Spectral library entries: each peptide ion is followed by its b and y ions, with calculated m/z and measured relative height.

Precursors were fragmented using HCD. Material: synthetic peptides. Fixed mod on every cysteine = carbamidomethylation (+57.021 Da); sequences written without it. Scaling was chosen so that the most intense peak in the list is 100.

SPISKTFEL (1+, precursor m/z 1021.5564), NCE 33
m/z 614.351: 100 [b6];
m/z 298.176: 88 [b3];
m/z 385.208: 76 [b4];
m/z 513.303: 59 [b5];
m/z 185.092: 49 [b2];
m/z 724.388: 43 [y6];
m/z 890.462: 38 [b8];
m/z 637.356: 35 [y5];
m/z 761.419: 23 [b7]

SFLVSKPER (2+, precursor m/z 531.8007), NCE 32
m/z 616.341: 100 [y5];
m/z 235.108: 73 [b2];
m/z 715.410: 69 [y6];
m/z 348.192: 52 [b3];
m/z 414.751: 46 [y7++];
m/z 828.494: 41 [y7];
m/z 401.214: 27 [y3];
m/z 358.208: 18 [y6++];
m/z 529.309: 16 [y4];
m/z 175.119: 12 [y1];
m/z 488.285: 10 [y8++];
m/z 308.674: 6 [y5++];
m/z 447.260: 5 [b4];
m/z 534.292: 2 [b5];
m/z 265.158: 1 [y4++];
m/z 304.162: 1 [y2]

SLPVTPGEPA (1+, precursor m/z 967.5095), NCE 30
m/z 470.225: 100 [y5];
m/z 298.176: 61 [b3];
m/z 187.108: 47 [y2];
m/z 571.272: 26 [y6];
m/z 767.393: 13 [y8];
m/z 498.292: 9 [b5];
m/z 781.409: 8 [b8];
m/z 397.245: 6 [b4];
m/z 201.123: 3 [b2];
m/z 316.150: 3 [y3];
m/z 373.172: 2 [y4]

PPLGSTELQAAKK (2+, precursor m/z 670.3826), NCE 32
m/z 621.856: 100 [y12++];
m/z 1032.568: 43 [y10];
m/z 1065.557: 34 [b11];
m/z 275.208: 27 [y2];
m/z 1145.652: 27 [y11];
m/z 1242.705: 25 [y12];
m/z 923.483: 22 [b9];
m/z 682.341: 21 [b7];
m/z 147.113: 20 [y1];
m/z 994.520: 20 [b10];
m/z 795.425: 17 [b8];
m/z 573.330: 16 [y11++];
m/z 308.197: 14 [b3];
m/z 417.282: 13 [y4];
m/z 346.245: 9 [y3];
m/z 658.425: 9 [y6];
m/z 888.515: 8 [y8];
m/z 975.547: 8 [y9];
m/z 452.250: 7 [b5];
m/z 1193.652: 7 [b12];
m/z 195.113: 6 [b2];
m/z 365.218: 6 [b4];
m/z 516.788: 5 [y10++];
m/z 545.341: 5 [y5];
m/z 787.467: 5 [y7];
m/z 553.298: 3 [b6]

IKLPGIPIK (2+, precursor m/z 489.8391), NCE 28
m/z 624.408: 100 [y6];
m/z 737.492: 63 [y7];
m/z 242.186: 42 [b2];
m/z 357.250: 35 [y3];
m/z 355.270: 32 [b3];
m/z 433.297: 20 [y8++];
m/z 147.113: 5 [y1];
m/z 865.587: 5 [y8];
m/z 527.355: 4 [y5];
m/z 719.481: 4 [b7];
m/z 312.708: 3 [y6++];
m/z 369.250: 2 [y7++];
m/z 622.429: 2 [b6];
m/z 360.244: 1 [b7++];
m/z 470.334: 1 [y4];
m/z 509.345: 1 [b5];
m/z 832.565: 1 [b8]

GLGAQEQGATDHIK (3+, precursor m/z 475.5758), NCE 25
m/z 627.807: 100 [y12++];
m/z 171.113: 21 [b2];
m/z 741.389: 12 [y7];
m/z 563.778: 10 [y10++];
m/z 613.330: 7 [y5];
m/z 599.297: 6 [y11++];
m/z 228.134: 5 [b3];
m/z 869.448: 4 [y8];
m/z 998.490: 4 [y9];
m/z 147.113: 3 [y1];
m/z 397.256: 3 [y3];
m/z 499.749: 3 [y9++];
m/z 260.197: 2 [y2];
m/z 299.171: 2 [b4];
m/z 371.198: 2 [y7++];
m/z 512.283: 2 [y4];
m/z 556.273: 2 [b6];
m/z 684.367: 2 [y6];
m/z 307.169: 1 [y5++]

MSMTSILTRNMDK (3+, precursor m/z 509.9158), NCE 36
m/z 877.456: 100 [y7];
m/z 764.372: 66 [y6];
m/z 219.080: 65 [b2];
m/z 147.113: 55 [y1];
m/z 1077.572: 46 [y9];
m/z 589.814: 38 [y10++];
m/z 1178.620: 36 [y10];
m/z 990.540: 35 [y8];
m/z 663.324: 18 [y5];
m/z 262.140: 17 [y2];
m/z 539.290: 17 [y9++];
m/z 698.850: 15 [y12++];
m/z 655.334: 13 [y11++];
m/z 495.774: 12 [y8++];
m/z 439.232: 7 [y7++];
m/z 393.180: 5 [y3];
m/z 507.223: 4 [y4]

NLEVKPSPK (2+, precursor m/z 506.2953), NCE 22
m/z 228.134: 100 [b2];
m/z 784.456: 63 [y7];
m/z 449.274: 44 [y8++];
m/z 357.177: 36 [b3];
m/z 392.732: 34 [y7++];
m/z 655.414: 34 [y6];
m/z 428.250: 30 [y4];
m/z 556.345: 20 [y5];
m/z 456.245: 17 [b4];
m/z 244.166: 13 [y2];
m/z 768.425: 5 [b7];
m/z 147.113: 4 [y1];
m/z 331.198: 3 [y3];
m/z 584.340: 2 [b5];
m/z 328.211: 1 [y6++]

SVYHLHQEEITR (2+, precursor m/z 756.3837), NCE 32
m/z 912.453: 100 [y7];
m/z 1025.537: 56 [y8];
m/z 581.802: 40 [y9++];
m/z 663.333: 38 [y10++];
m/z 487.230: 33 [b4];
m/z 775.394: 28 [y6];
m/z 600.314: 22 [b5];
m/z 1162.596: 20 [y9];
m/z 647.336: 11 [y5];
m/z 175.119: 9 [y1];
m/z 518.293: 9 [y4];
m/z 187.108: 7 [b2];
m/z 389.251: 7 [y3];
m/z 456.730: 7 [y7++];
m/z 737.373: 6 [b6];
m/z 1325.660: 6 [y10];
m/z 276.167: 4 [y2];
m/z 513.272: 4 [y8++];
m/z 562.262: 4 [b9++];
m/z 1123.517: 4 [b9];
m/z 712.868: 3 [y11++];
m/z 865.432: 3 [b7];
m/z 994.474: 3 [b8];
m/z 350.171: 2 [b3];
m/z 1236.601: 2 [b10]